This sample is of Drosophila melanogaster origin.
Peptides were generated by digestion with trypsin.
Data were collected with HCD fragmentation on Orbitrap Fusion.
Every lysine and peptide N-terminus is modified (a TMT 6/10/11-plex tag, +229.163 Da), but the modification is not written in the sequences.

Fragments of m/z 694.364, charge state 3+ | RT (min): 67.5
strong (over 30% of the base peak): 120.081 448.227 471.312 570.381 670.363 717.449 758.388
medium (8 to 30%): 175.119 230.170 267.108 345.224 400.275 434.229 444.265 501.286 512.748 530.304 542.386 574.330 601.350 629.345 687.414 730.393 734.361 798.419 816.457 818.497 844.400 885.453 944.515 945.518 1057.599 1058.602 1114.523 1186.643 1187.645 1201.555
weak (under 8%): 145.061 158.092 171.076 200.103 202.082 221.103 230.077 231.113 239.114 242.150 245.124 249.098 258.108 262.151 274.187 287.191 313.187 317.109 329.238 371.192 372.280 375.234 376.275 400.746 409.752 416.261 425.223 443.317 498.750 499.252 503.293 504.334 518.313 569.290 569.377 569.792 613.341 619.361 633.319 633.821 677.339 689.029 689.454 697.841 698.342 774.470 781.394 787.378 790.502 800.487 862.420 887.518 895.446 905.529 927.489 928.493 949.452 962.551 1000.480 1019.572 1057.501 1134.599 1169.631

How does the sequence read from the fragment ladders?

A precursor at m/z 694.364 with charge 3+ means a neutral mass of 2080.070 Da.

y ladder as read from the C-terminus, with water plus a proton (19.018) as the base:
y1 175.119: +156.101 = R
y2 262.151: +87.032 = S
y3 375.234: +113.083 = L/I
y4 503.293: +128.059 = Q
y5 574.330: +71.037 = A
y6 687.414: +113.084 = L/I
y7 816.457: +129.043 = E
y8 944.515: +128.058 = Q
y9 1057.599: +113.084 = L/I
y10 1186.643: +129.044 = E
Whole peptide (MH+) minus the last y ion: 894.43 = a gap, not read here

b series, reading in from the N-terminus, initial value a proton (1.007):
b1 329.238: +328.231 = V with the terminal +229.16
b2 444.265: +115.027 = D
b3 501.286: +57.021 = G
b4 629.345: +128.059 = Q
b5 758.388: +129.043 = E
b6 895.446: +137.058 = H

The match is VDGQEHELQELAQISR (calculated mass 2080.075 Da). The masses do not tell L from I, so that choice is not read from the ladders.

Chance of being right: 99%
Fragment ions:
| m/z | ion |
|---|---|
| 158.092 | y1-NH3 |
| 175.119 | y1 |
| 230.170 | tag ion |
| 245.124 | y2-NH3 |
| 262.151 | y2 |
| 313.187 | int LAQ |
| 329.238 | b1 |
| 371.192 | int ELQ |
| 375.234 | y3 |
| 444.265 | b2 |
| 448.227 | b6++ |
| 501.286 | b3 |
| 503.293 | y4 |
| 512.748 | b7++ |
| 569.290 | b8++ |
| 569.792 | b8++ 13C |
| 574.330 | y5 |
| 601.350 | a4 |
| 629.345 | b4 |
| 633.319 | b9++ |
| 633.821 | b9++ 13C |
| 687.414 | y6 |
| 697.841 | b10++ |
| 730.393 | a5 |
| 758.388 | b5 |
| 781.394 | b12-NH3++ |
| 816.457 | y7 |
| 895.446 | b6 |
| 927.489 | y8-NH3 |
| 944.515 | y8 |
| 945.518 | y8 13C |
| 1057.599 | y9 |
| 1058.602 | y9 13C |
| 1186.643 | y10 |
| 1187.645 | y10 13C |
Probable second peptide in the scan: GLAVFTSGGDSQGM[Oxidation]NAAVR/3 at m/z 695.02, with y2 274.187, y3 345.224, b2 400.275, y4 416.261, b3 471.312, y5 530.304, b4 570.381, y6 677.339, b5 717.449, y7 734.361, b6 818.497, y8 862.420, b7 905.529, y9 949.452, b8 962.551, b9 1019.572, b10 1134.599